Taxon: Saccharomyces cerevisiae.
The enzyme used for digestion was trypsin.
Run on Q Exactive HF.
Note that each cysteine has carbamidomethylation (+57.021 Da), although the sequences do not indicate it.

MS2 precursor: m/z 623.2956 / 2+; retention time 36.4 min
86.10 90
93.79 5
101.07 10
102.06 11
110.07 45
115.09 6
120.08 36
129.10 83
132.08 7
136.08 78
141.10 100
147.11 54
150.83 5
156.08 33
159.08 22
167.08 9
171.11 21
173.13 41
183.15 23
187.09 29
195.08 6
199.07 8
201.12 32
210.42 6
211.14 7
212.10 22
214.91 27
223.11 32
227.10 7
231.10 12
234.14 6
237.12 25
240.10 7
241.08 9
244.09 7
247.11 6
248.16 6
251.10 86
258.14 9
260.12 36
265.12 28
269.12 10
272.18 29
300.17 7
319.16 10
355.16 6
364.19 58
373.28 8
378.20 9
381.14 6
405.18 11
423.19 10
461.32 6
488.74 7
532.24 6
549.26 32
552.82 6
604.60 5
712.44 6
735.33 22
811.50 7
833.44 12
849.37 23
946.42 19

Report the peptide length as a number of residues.
A total of 12 residues.

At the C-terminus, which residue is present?
K = lysine.

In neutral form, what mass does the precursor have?
The value is 1244.577 Da, the product of (m/z − 1.00728) and 2.

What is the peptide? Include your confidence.
LWPNGEGNGSSK
Conf.: 0.99

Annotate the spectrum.
imm. L/I	86.10
y_1-H2O	129.10
y_1	147.11
y_6	549.26
a_2	272.18
y_9	849.37
y_8	735.33
y_10	946.42
imm. E	102.06
int(PNG)	269.12
y_4	378.20
int(GEG)	244.09
b_2	300.17
y_2	234.14
y_6-NH3	532.24

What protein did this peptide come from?
Low-affinity glucose transporter HXT3 (HXT3, P32466), residues 409 to 420.

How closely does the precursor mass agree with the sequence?
The error is -1.5 ppm, given a calculated m/z of 623.2966.

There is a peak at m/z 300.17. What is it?
The ion b_2 accounts for m/z 300.17: the first 2 residues (LW), charge 1+.

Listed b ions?
b2.